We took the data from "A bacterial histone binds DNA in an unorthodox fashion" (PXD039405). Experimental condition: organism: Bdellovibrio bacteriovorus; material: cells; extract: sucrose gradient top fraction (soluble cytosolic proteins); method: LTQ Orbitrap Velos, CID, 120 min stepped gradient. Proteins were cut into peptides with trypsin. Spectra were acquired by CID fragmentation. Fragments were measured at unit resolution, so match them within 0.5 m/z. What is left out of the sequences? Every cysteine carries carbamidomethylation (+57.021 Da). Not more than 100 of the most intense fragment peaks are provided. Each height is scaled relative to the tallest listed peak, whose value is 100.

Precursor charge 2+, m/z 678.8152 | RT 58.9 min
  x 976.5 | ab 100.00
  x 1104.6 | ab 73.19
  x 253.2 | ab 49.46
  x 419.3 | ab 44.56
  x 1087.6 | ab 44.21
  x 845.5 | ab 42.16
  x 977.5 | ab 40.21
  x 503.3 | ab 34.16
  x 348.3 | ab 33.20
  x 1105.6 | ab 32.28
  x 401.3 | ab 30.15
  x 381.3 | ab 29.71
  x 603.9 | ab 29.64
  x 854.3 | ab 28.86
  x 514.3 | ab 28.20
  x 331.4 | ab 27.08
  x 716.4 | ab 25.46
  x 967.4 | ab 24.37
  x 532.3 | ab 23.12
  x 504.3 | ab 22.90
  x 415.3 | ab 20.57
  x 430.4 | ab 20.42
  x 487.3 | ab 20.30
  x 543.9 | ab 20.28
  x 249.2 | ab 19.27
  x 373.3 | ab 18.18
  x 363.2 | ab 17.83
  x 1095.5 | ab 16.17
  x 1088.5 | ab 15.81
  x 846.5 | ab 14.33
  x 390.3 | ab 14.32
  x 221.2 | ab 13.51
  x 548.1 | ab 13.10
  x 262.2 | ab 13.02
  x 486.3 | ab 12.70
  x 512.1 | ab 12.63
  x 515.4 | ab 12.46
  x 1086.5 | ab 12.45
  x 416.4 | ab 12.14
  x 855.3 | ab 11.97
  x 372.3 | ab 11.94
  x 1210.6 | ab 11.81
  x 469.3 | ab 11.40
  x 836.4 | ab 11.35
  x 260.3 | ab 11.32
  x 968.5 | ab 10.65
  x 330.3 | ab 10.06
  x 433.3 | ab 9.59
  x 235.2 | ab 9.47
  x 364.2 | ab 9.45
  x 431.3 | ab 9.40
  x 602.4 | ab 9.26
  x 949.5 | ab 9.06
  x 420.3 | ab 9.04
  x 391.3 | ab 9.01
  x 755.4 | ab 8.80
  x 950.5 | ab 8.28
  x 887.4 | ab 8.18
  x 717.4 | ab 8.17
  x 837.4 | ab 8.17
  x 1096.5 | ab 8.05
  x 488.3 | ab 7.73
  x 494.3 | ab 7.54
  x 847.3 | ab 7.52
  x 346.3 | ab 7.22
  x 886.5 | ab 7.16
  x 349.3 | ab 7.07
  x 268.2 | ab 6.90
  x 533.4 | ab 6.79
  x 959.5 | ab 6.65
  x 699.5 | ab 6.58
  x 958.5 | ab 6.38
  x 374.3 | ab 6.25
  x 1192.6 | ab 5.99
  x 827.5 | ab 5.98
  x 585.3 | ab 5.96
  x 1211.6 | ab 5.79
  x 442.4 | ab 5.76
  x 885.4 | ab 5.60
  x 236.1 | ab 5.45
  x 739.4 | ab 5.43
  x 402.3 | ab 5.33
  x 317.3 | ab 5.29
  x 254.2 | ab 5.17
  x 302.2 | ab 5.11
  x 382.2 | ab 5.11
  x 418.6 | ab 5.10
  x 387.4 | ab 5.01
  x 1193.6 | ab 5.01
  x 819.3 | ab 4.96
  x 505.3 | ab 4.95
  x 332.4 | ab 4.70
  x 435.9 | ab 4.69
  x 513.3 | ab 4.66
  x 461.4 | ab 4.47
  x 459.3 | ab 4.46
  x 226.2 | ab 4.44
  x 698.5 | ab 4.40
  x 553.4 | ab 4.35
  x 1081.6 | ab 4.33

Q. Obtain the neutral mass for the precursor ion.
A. With 1.00728 as the proton mass, (m/z − 1.00728) × 2 = 1355.616 Da.

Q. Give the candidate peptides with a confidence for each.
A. DHQMENVLQDK (99%)

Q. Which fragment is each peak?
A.
262.2: y2
390.3: y3
503.3: y4
602.4: y5
716.4: y6
845.5: y7
976.5: y8
1104.6: y9
253.2: b2
381.3: b3
512.1: b4
755.4: b6
854.3: b7
967.4: b8
1095.5: b9
1210.6: b10
486.3: y4-NH3
585.3: y5-NH3
699.5: y6-NH3
827.5: y7-H2O
958.5: y8-H2O
959.5: y8-NH3
1086.5: y9-H2O
1087.6: y9-NH3
235.2: b2-H2O
363.2: b3-H2O
494.3: b4-H2O
836.4: b7-H2O
949.5: b8-H2O
1192.6: b10-H2O
382.2: b3 13C
513.3: b4 13C
717.4: y6 13C
846.5: y7 13C
855.3: b7 13C
968.5: b8 13C
977.5: y8 13C
1088.5: y9-NH3 13C
1096.5: b9 13C
1105.6: y9 13C
1211.6: b10 13C

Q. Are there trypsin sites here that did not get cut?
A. Zero.

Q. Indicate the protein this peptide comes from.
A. Endonuclease MutS2 (mutS2, A0A1Z3NA11, Bdellovibrio bacteriovorus), residues 171 to 181.